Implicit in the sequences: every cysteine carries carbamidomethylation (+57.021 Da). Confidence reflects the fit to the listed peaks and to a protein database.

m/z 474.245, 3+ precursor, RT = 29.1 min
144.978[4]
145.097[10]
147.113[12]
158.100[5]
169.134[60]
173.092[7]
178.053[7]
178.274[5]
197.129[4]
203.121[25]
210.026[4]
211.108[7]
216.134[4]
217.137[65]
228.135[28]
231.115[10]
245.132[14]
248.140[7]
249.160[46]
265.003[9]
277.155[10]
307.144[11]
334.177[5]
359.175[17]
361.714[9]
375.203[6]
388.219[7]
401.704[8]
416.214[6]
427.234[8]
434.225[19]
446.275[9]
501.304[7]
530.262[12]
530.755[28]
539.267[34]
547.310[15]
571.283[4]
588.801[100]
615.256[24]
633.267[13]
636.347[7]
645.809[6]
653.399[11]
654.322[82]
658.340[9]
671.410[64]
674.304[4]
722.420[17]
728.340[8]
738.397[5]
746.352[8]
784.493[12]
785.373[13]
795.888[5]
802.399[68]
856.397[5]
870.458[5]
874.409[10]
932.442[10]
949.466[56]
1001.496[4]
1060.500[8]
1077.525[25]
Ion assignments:
147.113 y1
307.144 y2
802.399 y6
401.704 y6^2
949.466 y7
1077.525 y8
539.267 y8^2
588.801 y9^2
654.322 y10^2
245.132 b2
785.373 y6-NH3
932.442 y7-NH3
1060.500 y8-NH3
530.755 y8-NH3^2
645.809 y10-NH3^2
217.137 a2
203.121 MV-CO internal
228.135 VQ internal
231.115 MV internal
359.175 MVQ internal
375.203 VQF internal
Top candidate: IMVQFPRNQCK (prob. 99%)
Modifications: only the fixed ones; Calculated mass: 1419.7115 Da; Explained intensity: 55%; Bonds covered: 7 of 10; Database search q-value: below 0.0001; Neutral mass: 1419.713 Da

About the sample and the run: The study's record names Homo sapiens and Mus musculus. Conditions of this sample: genotype: JMJD5 wild type. The peptides come from proteins digested with trypsin. The measurements used Orbitrap Fusion Lumos as the mass spectrometer and HCD for fragmentation.